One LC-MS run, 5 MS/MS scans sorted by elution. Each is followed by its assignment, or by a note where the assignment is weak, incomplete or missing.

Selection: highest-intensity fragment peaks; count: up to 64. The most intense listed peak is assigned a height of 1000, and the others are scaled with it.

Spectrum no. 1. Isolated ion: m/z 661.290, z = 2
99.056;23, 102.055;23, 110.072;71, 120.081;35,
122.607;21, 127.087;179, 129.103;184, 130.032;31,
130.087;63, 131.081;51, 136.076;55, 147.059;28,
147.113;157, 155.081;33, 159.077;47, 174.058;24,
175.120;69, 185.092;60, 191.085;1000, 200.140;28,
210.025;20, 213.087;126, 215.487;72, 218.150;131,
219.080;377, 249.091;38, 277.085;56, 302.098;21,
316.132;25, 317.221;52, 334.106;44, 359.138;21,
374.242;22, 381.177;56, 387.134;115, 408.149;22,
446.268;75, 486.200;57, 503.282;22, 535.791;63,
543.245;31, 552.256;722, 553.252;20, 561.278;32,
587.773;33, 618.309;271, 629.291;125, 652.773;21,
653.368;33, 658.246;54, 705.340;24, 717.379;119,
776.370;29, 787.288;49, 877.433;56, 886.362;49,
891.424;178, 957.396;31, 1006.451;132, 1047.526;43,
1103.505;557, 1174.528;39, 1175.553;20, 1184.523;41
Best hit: M[+15.9949]APDC[+71.0371]VGDEVAK (confidence 90%)
Calculated monoisotopic mass: 1320.5690 Da
Cleavages seen: 9 of 11
Source protein: Phosphoglycerate kinase (Esi_0151_0005, D8LFP9)
Position in protein: 137-148
Species: Ectocarpus siliculosus
Residues the ladder does not order: G7-E9
Fragment matches:
99.056;23 n/a, 102.055;23 Imm-E, 110.072;71 n/a, 120.081;35 n/a,
122.607;21 n/a, 127.087;179 n/a, 129.103;184 y(1)-H2O, 130.032;31 n/a,
130.087;63 y(1)-NH3, 131.081;51 n/a, 136.076;55 n/a, 147.059;28 n/a,
147.113;157 y(1), 155.081;33 b(2)-CH4SO, 159.077;47 n/a, 174.058;24 n/a,
175.120;69 n/a, 185.092;60 int PD-CO, 191.085;1000 a(2), 200.140;28 y(2)-H2O,
210.025;20 n/a, 213.087;126 int PD, 215.487;72 n/a, 218.150;131 y(2),
219.080;377 b(2), 249.091;38 n/a, 277.085;56 n/a, 302.098;21 int GDE,
316.132;25 b(3), 317.221;52 y(3), 334.106;44 n/a, 359.138;21 n/a,
374.242;22 n/a, 381.177;56 n/a, 387.134;115 int PDC[+71.0371], 408.149;22 n/a,
446.268;75 n/a, 486.200;57 int PDC[+71.0371]V, 503.282;22 n/a, 535.791;63 n/a,
543.245;31 n/a, 552.256;722 y(10)^2, 553.252;20 n/a, 561.278;32 n/a,
587.773;33 y(11)^2, 618.309;271 y(6), 629.291;125 p-CH4SO^2, 652.773;21 p-NH3^2,
653.368;33 n/a, 658.246;54 int PDC[+71.0371]VGD, 705.340;24 n/a, 717.379;119 y(7),
776.370;29 n/a, 787.288;49 n/a, 877.433;56 n/a, 886.362;49 n/a,
891.424;178 y(8), 957.396;31 n/a, 1006.451;132 y(9), 1047.526;43 n/a,
1103.505;557 y(10), 1174.528;39 n/a, 1175.553;20 n/a, 1184.523;41 n/a

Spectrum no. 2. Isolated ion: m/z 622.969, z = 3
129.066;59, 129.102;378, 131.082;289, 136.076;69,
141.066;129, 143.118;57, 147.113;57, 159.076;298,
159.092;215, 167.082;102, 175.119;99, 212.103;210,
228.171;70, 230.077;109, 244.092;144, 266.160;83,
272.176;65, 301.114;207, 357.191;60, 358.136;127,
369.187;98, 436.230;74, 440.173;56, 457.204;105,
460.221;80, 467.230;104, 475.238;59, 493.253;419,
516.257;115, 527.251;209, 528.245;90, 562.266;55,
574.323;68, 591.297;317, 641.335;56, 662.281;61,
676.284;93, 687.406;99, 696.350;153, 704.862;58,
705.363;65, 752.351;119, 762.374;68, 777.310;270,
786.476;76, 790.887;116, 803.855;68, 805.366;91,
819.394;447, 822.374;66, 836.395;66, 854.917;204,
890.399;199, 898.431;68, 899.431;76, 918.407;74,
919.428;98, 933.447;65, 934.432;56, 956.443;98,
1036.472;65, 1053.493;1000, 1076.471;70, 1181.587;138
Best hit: ASAGGN[+0.9840]QVKPGFQMGGGFR (confidence 85%); or ASAGGNQ[+0.9840]VKPGFQMGGGFR (confidence 10%)
Same sequence; the site is what is uncertain.
Calculated monoisotopic mass: 1865.8843 Da
Cleavages seen: 13 of 18
Source protein: Manganese stabilising protein (PsbO, D8LG03)
Position in protein: 205-223
Species: Ectocarpus siliculosus
Residues the ladder does not order: Q7-V8, G11-F12, Q13-M14, G16-F18
Fragment matches under the best match:
129.066;59 int AG, 129.102;378 n/a, 131.082;289 a(2), 136.076;69 n/a,
141.066;129 b(2)-H2O, 143.118;57 n/a, 147.113;57 n/a, 159.076;298 b(2),
159.092;215 n/a, 167.082;102 n/a, 175.119;99 y(1), 212.103;210 b(3)-H2O,
228.171;70 int VK, 230.077;109 int GGN[+0.9840], 244.092;144 int N[+0.9840]Q, 266.160;83 n/a,
272.176;65 n/a, 301.114;207 int GN[+0.9840]Q, 357.191;60 n/a, 358.136;127 int GGN[+0.9840]Q,
369.187;98 n/a, 436.230;74 y(4), 440.173;56 n/a, 457.204;105 n/a,
460.221;80 n/a, 467.230;104 n/a, 475.238;59 n/a, 493.253;419 y(5),
516.257;115 n/a, 527.251;209 y(10)^2, 528.245;90 n/a, 562.266;55 n/a,
574.323;68 n/a, 591.297;317 y(11)^2, 641.335;56 n/a, 662.281;61 n/a,
676.284;93 n/a, 687.406;99 n/a, 696.350;153 y(13)-NH3^2, 704.862;58 y(13)^2,
705.363;65 y(13)^2+i, 752.351;119 y(7), 762.374;68 y(14)^2, 777.310;270 n/a,
786.476;76 n/a, 790.887;116 y(15)^2, 803.855;68 n/a, 805.366;91 n/a,
819.394;447 y(16)^2, 822.374;66 n/a, 836.395;66 n/a, 854.917;204 y(17)^2,
890.399;199 n/a, 898.431;68 y(18)^2, 899.431;76 n/a, 918.407;74 n/a,
919.428;98 n/a, 933.447;65 n/a, 934.432;56 n/a, 956.443;98 y(9),
1036.472;65 y(10)-NH3, 1053.493;1000 y(10), 1076.471;70 n/a, 1181.587;138 y(11)

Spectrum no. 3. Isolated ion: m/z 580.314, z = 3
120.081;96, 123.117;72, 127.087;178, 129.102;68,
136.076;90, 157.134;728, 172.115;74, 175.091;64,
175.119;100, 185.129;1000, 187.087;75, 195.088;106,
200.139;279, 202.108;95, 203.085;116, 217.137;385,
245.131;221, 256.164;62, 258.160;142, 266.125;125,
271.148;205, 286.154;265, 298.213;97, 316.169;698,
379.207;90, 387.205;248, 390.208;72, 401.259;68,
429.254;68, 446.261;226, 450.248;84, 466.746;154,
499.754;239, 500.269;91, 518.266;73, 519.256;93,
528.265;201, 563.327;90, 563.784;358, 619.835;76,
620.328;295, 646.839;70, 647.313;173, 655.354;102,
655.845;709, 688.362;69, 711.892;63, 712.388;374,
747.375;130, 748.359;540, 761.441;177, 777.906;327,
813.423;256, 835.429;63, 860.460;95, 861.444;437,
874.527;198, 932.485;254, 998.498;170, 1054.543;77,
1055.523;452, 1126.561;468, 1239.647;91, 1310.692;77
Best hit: IAMLAIAGHLTQ[+0.9840]QNTR (confidence 60%); or IAMLAIAGHLTQQ[+0.9840]NTR (confidence 40%)
Same sequence; the site is what is uncertain.
Fragment matches under the best match:
120.081;96 n/a, 123.117;72 n/a, 127.087;178 n/a, 129.102;68 n/a,
136.076;90 n/a, 157.134;728 a(2), 172.115;74 n/a, 175.091;64 int AM-CO,
175.119;100 y(1), 185.129;1000 b(2), 187.087;75 n/a, 195.088;106 int GH,
200.139;279 n/a, 202.108;95 n/a, 203.085;116 int AM, 217.137;385 int ML-CO,
245.131;221 int ML, 256.164;62 int AIA, 258.160;142 n/a, 266.125;125 int AGH,
271.148;205 n/a, 286.154;265 n/a, 298.213;97 int LAI, 316.169;698 b(3),
379.207;90 int IAGH, 387.205;248 int AMLA, 390.208;72 y(3), 401.259;68 a(4),
429.254;68 b(4), 446.261;226 n/a, 450.248;84 n/a, 466.746;154 n/a,
499.754;239 y(8)^2, 500.269;91 n/a, 518.266;73 y(4), 519.256;93 y(9)-H2O^2,
528.265;201 y(9)^2, 563.327;90 n/a, 563.784;358 y(10)^2, 619.835;76 n/a,
620.328;295 y(11)^2, 646.839;70 y(12)-H2O^2, 647.313;173 y(5), 655.354;102 n/a,
655.845;709 y(12)^2, 688.362;69 n/a, 711.892;63 n/a, 712.388;374 y(13)^2,
747.375;130 n/a, 748.359;540 y(6), 761.441;177 n/a, 777.906;327 y(14)^2,
813.423;256 y(15)^2, 835.429;63 n/a, 860.460;95 n/a, 861.444;437 y(7),
874.527;198 n/a, 932.485;254 n/a, 998.498;170 y(8), 1054.543;77 n/a,
1055.523;452 y(9), 1126.561;468 y(10), 1239.647;91 y(11), 1310.692;77 y(12)

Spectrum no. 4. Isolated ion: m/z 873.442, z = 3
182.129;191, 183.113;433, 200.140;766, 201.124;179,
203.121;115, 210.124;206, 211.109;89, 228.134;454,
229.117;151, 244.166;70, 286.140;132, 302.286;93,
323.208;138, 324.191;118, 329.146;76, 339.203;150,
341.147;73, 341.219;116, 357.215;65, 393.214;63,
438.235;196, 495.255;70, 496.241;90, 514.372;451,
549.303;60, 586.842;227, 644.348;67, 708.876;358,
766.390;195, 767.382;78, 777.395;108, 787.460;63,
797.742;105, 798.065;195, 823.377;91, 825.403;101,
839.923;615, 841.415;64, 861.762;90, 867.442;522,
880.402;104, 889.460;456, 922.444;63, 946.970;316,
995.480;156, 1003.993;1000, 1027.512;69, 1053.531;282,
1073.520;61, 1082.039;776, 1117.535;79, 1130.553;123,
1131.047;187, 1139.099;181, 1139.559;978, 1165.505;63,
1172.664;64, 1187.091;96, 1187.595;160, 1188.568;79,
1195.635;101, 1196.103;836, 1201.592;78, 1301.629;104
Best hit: QVLN[+0.9840]GVNDVFDEDTQRGTDLIIR (confidence 99%)
Calculated monoisotopic mass: 2617.2984 Da
Cleavages seen: 14 of 22
Source protein: Uncharacterized protein (Esi_0176_0063, D8LGT3)
Position in protein: 152-174
Species: Ectocarpus siliculosus
Residues the ladder does not order: Q1-V2, T14-R16, G17-D19, L20-R23
Fragment matches:
182.129;191 n/a, 183.113;433 n/a, 200.140;766 a(2), 201.124;179 int LN[+0.9840]-CO,
203.121;115 n/a, 210.124;206 b(2)-H2O, 211.109;89 b(2)-NH3, 228.134;454 b(2),
229.117;151 int LN[+0.9840], 244.166;70 n/a, 286.140;132 int LN[+0.9840]G, 302.286;93 n/a,
323.208;138 b(3)-H2O, 324.191;118 b(3)-NH3, 329.146;76 int VND, 339.203;150 n/a,
341.147;73 n/a, 341.219;116 b(3), 357.215;65 y(6)-NH3^2, 393.214;63 n/a,
438.235;196 b(4)-H2O, 495.255;70 b(5)-H2O, 496.241;90 b(5)-NH3, 514.372;451 y(4),
549.303;60 n/a, 586.842;227 y(10)^2, 644.348;67 y(11)^2, 708.876;358 y(12)^2,
766.390;195 y(13)^2, 767.382;78 n/a, 777.395;108 n/a, 787.460;63 y(7),
797.742;105 n/a, 798.065;195 n/a, 823.377;91 n/a, 825.403;101 n/a,
839.923;615 y(14)^2, 841.415;64 b(8), 861.762;90 n/a, 867.442;522 p-H2O^3,
880.402;104 n/a, 889.460;456 y(15)^2, 922.444;63 n/a, 946.970;316 y(16)^2,
995.480;156 n/a, 1003.993;1000 y(17)^2, 1027.512;69 n/a, 1053.531;282 y(18)^2,
1073.520;61 y(19)-NH3^2, 1082.039;776 y(19)^2, 1117.535;79 n/a, 1130.553;123 y(20)-H2O^2,
1131.047;187 y(20)-NH3^2, 1139.099;181 n/a, 1139.559;978 y(20)^2, 1165.505;63 n/a,
1172.664;64 y(10), 1187.091;96 y(21)-H2O^2, 1187.595;160 y(21)-NH3^2, 1188.568;79 n/a,
1195.635;101 n/a, 1196.103;836 y(21)^2, 1201.592;78 n/a, 1301.629;104 n/a

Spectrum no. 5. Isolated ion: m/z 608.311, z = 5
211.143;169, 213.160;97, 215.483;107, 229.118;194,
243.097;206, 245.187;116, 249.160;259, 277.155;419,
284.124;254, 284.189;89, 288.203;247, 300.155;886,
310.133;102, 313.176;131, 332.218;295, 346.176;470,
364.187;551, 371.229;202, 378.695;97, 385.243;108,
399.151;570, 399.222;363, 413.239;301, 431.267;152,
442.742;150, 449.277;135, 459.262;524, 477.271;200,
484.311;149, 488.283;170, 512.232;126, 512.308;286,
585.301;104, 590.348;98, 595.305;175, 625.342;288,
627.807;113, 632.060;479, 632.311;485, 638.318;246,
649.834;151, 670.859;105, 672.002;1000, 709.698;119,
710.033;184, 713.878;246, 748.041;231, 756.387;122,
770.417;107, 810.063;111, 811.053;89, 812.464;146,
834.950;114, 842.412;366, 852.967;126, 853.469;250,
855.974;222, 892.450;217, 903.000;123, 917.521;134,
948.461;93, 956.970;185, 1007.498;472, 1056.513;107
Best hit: VAEVLPGEDITEDEIKELGDKMHAELR selected as M+1 (confidence 99%)
Calculated monoisotopic mass: 3035.5121 Da
Cleavages seen: 20 of 26
Source protein: DEP domain-containing protein (Esi_0120_0001, D7FIE7)
Position in protein: 7-33
Species: Ectocarpus siliculosus
Residues the ladder does not order: V1-E3, G7-E8, G19-D20, A24-E25, L26-R27
Fragment matches:
211.143;169 int LP, 213.160;97 int VL, 215.483;107 n/a, 229.118;194 int EV,
243.097;206 n/a, 245.187;116 n/a, 249.160;259 n/a, 277.155;419 n/a,
284.124;254 int PGE, 284.189;89 n/a, 288.203;247 y(2), 300.155;886 b(3),
310.133;102 n/a, 313.176;131 y(5)^2, 332.218;295 n/a, 346.176;470 n/a,
364.187;551 n/a, 371.229;202 a(4), 378.695;97 y(6)^2, 385.243;108 n/a,
399.151;570 int PGED, 399.222;363 b(4), 413.239;301 int AEVL, 431.267;152 n/a,
442.742;150 y(7)^2, 449.277;135 n/a, 459.262;524 n/a, 477.271;200 n/a,
484.311;149 a(5), 488.283;170 y(4), 512.232;126 int DKMH, 512.308;286 b(5),
585.301;104 y(10)^2, 590.348;98 n/a, 595.305;175 y(15)^3, 625.342;288 y(5),
627.807;113 n/a, 632.060;479 n/a, 632.311;485 n/a, 638.318;246 y(16)^3,
649.834;151 y(11)^2, 670.859;105 n/a, 672.002;1000 y(17)^3, 709.698;119 y(18)^3,
710.033;184 y(18)^3+i, 713.878;246 y(12)^2, 748.041;231 y(19)^3, 756.387;122 y(6),
770.417;107 y(13)^2, 810.063;111 y(21)^3, 811.053;89 n/a, 812.464;146 n/a,
834.950;114 y(14)^2, 842.412;366 y(22)^3, 852.967;126 n/a, 853.469;250 n/a,
855.974;222 n/a, 892.450;217 y(15)^2, 903.000;123 n/a, 917.521;134 n/a,
948.461;93 y(16)-NH3^2, 956.970;185 y(16)^2, 1007.498;472 y(17)^2, 1056.513;107 y(9)

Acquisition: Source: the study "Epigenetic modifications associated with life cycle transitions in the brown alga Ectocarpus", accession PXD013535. This sample is of Ectocarpus siliculosus origin. Experimental condition: strain: Ec32; material: histones from isolated nuclei; extract: acid-extracted histones, SDS-PAGE gel band, protease digest. The proteins underwent trypsin digestion. Mass spectrometer Q Exactive HF-X, fragmentation HCD.